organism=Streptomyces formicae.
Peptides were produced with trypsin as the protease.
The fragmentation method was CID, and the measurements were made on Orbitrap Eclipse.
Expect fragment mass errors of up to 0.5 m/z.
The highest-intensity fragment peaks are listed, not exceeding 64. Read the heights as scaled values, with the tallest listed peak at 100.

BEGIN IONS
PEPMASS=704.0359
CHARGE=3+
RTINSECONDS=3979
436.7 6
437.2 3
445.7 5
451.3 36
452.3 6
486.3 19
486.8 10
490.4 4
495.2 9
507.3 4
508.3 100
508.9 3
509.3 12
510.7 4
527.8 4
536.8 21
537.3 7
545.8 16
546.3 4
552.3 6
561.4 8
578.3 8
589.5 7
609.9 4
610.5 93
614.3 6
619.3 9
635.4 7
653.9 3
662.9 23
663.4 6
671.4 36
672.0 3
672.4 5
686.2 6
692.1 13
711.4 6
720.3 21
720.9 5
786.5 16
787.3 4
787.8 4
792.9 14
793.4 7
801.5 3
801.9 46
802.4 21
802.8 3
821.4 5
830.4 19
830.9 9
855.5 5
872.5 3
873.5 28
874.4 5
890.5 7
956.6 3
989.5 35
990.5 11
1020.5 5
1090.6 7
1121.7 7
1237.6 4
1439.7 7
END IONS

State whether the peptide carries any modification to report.
Yes, it carries a TMTpro tag on the N-terminus and a TMTpro tag on K15.

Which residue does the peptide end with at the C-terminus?
Residue: lysine (K).

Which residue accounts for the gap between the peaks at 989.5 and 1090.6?
That is a gap of 101.1, so it matches threonine (T) (residue mass 101.0).

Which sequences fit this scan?
(tmtpro)-GSEGPGTVTFSDYGK(tmtpro) (confidence 99%)

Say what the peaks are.
451.3 y1; 508.3 y2; 671.4 y3; 786.5 y4; 873.5 y5; 1020.5 y6; 510.7 y6++; 1121.7 y7; 561.4 y7++; 578.3 b3; 635.4 b4; 890.5 b7; 445.7 b7++; 989.5 b8; 495.2 b8++; 1090.6 b9; 545.8 b9++; 1237.6 b10; 619.3 b10++; 662.9 b11++; 1439.7 b12; 720.3 b12++; 801.9 b13++; 830.4 b14++; 490.4 y2-H2O; 855.5 y5-H2O; 552.3 y7-H2O++; 872.5 b7-H2O; 486.3 b8-H2O++; 536.8 b9-H2O++; 653.9 b11-H2O++; 711.4 b12-H2O++; 792.9 b13-H2O++; 821.4 b14-H2O++; 610.5 b10-H2O++ or y8++; 452.3 y1 13C; 787.3 y4 13C; 874.4 y5 13C; 990.5 b8 13C

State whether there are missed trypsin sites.
No, none.

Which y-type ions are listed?
y1, y2, y3, y4, y5, y6 and y7.

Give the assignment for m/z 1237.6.
m/z 1237.6 is b10: the first 10 residues (GSEGPGTVTF), charge 1+.

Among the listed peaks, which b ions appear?
b3, b4, b7, b8, b9, b10, b11, b12, b13 and b14.